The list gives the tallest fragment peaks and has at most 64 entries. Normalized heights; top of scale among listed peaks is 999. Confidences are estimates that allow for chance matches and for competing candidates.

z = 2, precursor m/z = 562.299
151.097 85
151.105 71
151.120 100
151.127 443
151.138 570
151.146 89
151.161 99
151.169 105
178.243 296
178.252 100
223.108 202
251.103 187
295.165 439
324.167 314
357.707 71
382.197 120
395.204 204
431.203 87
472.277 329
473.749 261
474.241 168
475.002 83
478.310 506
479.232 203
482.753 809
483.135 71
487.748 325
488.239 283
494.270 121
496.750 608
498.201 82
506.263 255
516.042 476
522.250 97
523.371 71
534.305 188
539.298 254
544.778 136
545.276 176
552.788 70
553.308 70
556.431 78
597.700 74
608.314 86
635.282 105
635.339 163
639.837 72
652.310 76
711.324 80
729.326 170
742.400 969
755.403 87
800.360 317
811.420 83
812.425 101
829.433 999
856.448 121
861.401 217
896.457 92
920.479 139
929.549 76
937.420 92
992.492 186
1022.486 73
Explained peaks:
ion	m/z
y2	295.17
y3	382.20
b8-H2O^2+	487.75
b8-NH3^2+	488.24
b8^2+	496.75
b6	742.40
b7-H2O	811.42
b7	829.43
b8	992.49
Best candidate: FPRNNISYL
Certainty: fairly confident
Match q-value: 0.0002 | Protein match: Protein jagunal homolog 1 (JAGN1, Q8N5M9) | Protein positions: 92-100 | Protein's organism: Homo sapiens | Stretches of unproven order: F1-I6

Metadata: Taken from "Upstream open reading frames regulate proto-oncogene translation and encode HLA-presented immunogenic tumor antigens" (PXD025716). Material from Homo sapiens was analysed. Undigested sample; no protease applied. Frag. method: CID.